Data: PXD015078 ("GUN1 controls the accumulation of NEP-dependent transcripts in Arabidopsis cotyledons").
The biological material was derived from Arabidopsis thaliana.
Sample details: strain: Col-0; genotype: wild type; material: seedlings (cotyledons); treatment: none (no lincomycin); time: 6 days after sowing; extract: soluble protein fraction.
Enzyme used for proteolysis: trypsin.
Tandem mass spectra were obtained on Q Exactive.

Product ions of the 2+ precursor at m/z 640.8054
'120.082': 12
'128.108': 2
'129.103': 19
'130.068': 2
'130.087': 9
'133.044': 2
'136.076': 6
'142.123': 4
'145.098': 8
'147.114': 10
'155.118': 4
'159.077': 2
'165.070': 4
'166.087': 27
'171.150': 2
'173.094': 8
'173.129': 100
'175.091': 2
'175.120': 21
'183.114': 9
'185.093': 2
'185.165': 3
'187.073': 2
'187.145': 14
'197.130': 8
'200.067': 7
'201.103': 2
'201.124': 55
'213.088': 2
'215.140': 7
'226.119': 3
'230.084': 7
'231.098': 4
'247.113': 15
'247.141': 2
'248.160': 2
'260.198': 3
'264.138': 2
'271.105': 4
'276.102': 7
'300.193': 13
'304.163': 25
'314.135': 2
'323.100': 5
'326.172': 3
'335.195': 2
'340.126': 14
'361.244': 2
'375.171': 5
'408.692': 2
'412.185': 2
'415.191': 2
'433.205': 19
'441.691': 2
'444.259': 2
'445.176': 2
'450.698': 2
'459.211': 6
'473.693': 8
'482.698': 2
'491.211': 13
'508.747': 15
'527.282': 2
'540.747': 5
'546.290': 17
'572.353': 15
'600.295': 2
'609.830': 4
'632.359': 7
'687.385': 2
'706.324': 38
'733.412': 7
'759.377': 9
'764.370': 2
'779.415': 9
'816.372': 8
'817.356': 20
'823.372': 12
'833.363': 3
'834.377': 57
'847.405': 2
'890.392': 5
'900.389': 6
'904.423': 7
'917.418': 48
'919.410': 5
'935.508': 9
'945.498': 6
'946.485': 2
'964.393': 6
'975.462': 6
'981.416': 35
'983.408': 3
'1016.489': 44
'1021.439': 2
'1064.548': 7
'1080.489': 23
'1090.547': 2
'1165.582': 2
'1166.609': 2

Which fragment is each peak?
175.120 = y1 +R | 304.163 = y2 +E | 433.205 = y3 +E | 546.290 = y4 +L | 706.324 = y5 +C(cam) | 834.377 = y6 +Q | 981.416 = y7 +M(ox) | 491.211 = y7++ | 1080.489 = y8 +V | 540.747 = y8++ | 201.124 = b2 +SI | 300.193 = b3 +V | 415.191 = y3-H2O | 816.372 = y6-H2O | 817.356 = y6-NH3 | 408.692 = y6-H2O++ | 917.418 = y7-CH4SO | 964.393 = y7-NH3 | 459.211 = y7-CH4SO++ | 482.698 = y7-NH3++ | 1016.489 = y8-CH4SO | 508.747 = y8-CH4SO++ | 183.114 = b2-H2O | 173.129 = a2 | 247.113 = VM(ox) internal | 276.102 = M(ox)Q internal | 375.171 = VM(ox)Q internal | 133.044 = imm(C(cam))

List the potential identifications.
SIVM(ox)QC(cam)LEER (confidence 99%)

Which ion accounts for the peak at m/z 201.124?
The ion observed at m/z 201.124 is b2. It represents the first 2 residues (SI), charge 1+.

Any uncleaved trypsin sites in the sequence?
Missed sites: 0.

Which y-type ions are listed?
y1, y2, y3, y4, y5, y6, y7 and y8.